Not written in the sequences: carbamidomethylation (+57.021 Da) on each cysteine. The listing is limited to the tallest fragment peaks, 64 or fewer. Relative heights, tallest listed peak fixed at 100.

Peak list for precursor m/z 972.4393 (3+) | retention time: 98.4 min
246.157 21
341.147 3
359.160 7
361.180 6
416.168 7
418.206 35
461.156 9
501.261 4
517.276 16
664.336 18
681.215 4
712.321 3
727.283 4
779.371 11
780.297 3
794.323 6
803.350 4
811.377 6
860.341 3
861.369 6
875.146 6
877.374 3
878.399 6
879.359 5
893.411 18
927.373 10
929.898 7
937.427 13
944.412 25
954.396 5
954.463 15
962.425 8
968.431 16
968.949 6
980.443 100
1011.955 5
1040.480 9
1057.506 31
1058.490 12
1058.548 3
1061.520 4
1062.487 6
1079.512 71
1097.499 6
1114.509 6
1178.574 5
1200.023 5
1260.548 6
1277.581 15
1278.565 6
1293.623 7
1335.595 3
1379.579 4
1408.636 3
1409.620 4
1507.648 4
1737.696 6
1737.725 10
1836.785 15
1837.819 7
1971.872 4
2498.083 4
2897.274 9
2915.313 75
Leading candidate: AASEGPM[Oxidation]NGILGYTEDDVVSNDFVGDAR - almost certain
Modified residues: oxidation on M7; Theoretical neutral mass: 2914.2927 Da; Precursor mass error: +1.2 ppm; Bonds covered: 17 of 27; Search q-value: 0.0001; Observed mass: 2914.296 Da
Matched peaks:
246.157 → y2
341.147 → b4-H2O
359.160 → b4
361.180 → y3
418.206 → y4
517.276 → y5
664.336 → y6
779.371 → y7
893.411 → y8
927.373 → b10-NH3
929.898 → y17 2+
944.412 → b10
962.425 → y9-H2O
980.443 → y9
1040.480 → b11-NH3
1057.506 → b11
1061.520 → y10-H2O
1062.487 → y10-NH3
1079.512 → y10
1097.499 → b12-NH3
1114.509 → b12
1178.574 → y11
1260.548 → b13-NH3
1277.581 → b13
1293.623 → y12
1408.636 → y13
1507.648 → b15
1737.725 → b17
1836.785 → b18
1971.872 → y18
2498.083 → b24
2915.313 → p

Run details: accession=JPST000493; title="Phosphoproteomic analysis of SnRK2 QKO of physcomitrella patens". The study looks for phosphoproteins that act downstream of SnRK2 protein kinases in abscisic acid (ABA) signalling in the moss Physcomitrella patens. Phosphoproteomes of a SnRK2 quadruple knockout mutant were measured by label-free LC-MS/MS, presumably alongside wild type. Recorded for this sample: organism: Physcomitrella patens. Proteins were digested with trypsin. The spectra were recorded on TripleTOF 5600.